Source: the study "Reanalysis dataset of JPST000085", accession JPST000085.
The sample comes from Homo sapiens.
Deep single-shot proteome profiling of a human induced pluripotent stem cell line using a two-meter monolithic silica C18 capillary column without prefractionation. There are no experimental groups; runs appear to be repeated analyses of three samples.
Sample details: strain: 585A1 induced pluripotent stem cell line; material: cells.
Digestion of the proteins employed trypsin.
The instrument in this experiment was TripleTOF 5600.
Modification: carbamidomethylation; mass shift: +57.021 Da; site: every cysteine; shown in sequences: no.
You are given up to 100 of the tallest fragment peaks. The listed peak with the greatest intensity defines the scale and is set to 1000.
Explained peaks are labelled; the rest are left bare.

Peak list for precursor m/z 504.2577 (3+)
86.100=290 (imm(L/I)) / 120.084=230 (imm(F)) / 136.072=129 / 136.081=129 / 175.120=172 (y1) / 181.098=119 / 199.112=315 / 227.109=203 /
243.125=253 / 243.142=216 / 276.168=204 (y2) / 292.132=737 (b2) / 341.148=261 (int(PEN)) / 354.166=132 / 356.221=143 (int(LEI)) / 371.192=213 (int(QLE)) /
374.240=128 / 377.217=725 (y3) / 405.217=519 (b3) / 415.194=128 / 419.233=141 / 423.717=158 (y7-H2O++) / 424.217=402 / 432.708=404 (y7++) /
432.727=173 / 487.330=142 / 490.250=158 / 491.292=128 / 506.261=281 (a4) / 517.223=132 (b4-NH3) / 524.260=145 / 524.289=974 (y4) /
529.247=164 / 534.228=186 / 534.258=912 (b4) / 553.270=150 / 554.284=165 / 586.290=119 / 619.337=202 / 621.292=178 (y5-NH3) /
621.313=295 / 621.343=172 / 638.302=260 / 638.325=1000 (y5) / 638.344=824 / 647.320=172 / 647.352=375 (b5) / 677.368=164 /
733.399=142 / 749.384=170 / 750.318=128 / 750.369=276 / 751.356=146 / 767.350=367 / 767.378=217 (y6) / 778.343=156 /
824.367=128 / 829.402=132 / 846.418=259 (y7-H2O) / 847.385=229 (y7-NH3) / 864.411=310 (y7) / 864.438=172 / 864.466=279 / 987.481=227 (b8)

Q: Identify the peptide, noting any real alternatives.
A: YQLEIPENFTTR (99%)

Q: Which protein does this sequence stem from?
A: DNA mismatch repair protein Msh6 (MSH6, P52701), residues 977 to 988.

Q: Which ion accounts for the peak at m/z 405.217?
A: m/z 405.217 is identified as b3, representing the first 3 residues (YQL), charge 1+.

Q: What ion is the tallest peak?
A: The signal at m/z 638.325 corresponds to y5, namely the last 5 residues (NFTTR), charge 1+.